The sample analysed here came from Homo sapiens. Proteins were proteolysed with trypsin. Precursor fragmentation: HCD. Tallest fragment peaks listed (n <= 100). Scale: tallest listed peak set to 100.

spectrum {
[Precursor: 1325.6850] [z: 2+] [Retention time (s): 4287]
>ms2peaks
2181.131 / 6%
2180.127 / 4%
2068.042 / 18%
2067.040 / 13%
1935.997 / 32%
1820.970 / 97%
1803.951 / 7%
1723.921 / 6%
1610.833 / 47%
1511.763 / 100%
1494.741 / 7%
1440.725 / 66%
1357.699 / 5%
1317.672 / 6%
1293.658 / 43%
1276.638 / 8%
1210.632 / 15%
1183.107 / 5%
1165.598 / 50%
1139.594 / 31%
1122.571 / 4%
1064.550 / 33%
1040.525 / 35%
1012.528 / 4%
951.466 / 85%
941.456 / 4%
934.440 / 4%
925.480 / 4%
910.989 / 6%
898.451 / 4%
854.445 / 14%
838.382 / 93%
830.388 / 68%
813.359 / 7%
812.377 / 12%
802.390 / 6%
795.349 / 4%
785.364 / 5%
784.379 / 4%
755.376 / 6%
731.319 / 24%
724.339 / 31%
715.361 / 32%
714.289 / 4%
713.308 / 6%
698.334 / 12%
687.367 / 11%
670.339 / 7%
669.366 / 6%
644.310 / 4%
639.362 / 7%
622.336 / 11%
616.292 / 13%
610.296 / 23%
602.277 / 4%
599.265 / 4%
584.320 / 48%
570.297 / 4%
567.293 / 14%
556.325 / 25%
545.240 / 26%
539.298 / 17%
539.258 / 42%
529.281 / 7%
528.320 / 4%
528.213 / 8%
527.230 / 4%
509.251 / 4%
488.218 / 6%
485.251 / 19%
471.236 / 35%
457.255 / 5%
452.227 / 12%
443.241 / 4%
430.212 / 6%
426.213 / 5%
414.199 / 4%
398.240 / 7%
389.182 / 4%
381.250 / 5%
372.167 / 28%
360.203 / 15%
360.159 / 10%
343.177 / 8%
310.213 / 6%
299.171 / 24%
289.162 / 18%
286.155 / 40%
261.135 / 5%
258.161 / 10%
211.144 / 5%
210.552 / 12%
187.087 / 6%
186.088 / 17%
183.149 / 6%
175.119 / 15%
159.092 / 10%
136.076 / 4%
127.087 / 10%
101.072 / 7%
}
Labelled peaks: 175.119 y1 +R, 289.162 y2 +N, 452.227 y3 +Y, 539.258 y4 +S, 610.296 y5 +A, 724.339 y6 +N, 838.382 y7 +N, 951.466 y8 +I, 1064.550 y9 +I, 1165.598 y10 +T, 1293.658 y11 +Q, 1440.725 y12 +F, 1511.763 y13 +A, 1610.833 y14 +V, 1723.921 y15 +I, 1820.970 y16 +P, 910.989 y16++, 1935.997 y17 +D, 2067.040 y18 +M, 2180.127 y19 +L, 1183.107 y21++ +GQ, 286.155 b2 +VW, 343.177 b3 +G, 471.236 b4 +Q, 584.320 b5 +L, 715.361 b6 +M, 830.388 b7 +D, 1040.525 b9 +PI, 1139.594 b10 +V, 1210.632 b11 +A, 1357.699 b12 +F, 934.440 y8-NH3, 1276.638 y11-NH3, 1494.741 y13-NH3, 1803.951 y16-NH3, 567.293 b5-NH3, 698.334 b6-NH3, 812.377 b7-H2O, 813.359 b7-NH3, 1122.571 b10-NH3, 2181.131 b20-H2O, 258.161 a2, 443.241 a4, 556.325 a5, 687.367 a6, 802.390 a7, 1012.528 a9, 183.149 int PI-CO, 186.088 int GQ, 211.144 int PI, 299.171 int GQL, 310.213 int PIV, 360.159 int LMD, 372.167 int WGQ, 381.250 int PIVA, 430.212 int GQLM, 485.251 int WGQL, 488.218 int QLMD, 528.320 int PIVAF, 101.072 imm. Q, 136.076 imm. Y, 159.092 imm. W, 2068.042 y18 iso1
Sequence: VWGQLMDPIVAFQTIINNASYNR (prob. 0.99)
Modifications: none; Intensity explained: 84%; Source protein: Probable helicase senataxin (SETX, Q7Z333); Position in protein: 304-326; Residues the ladder does not order: V1-W2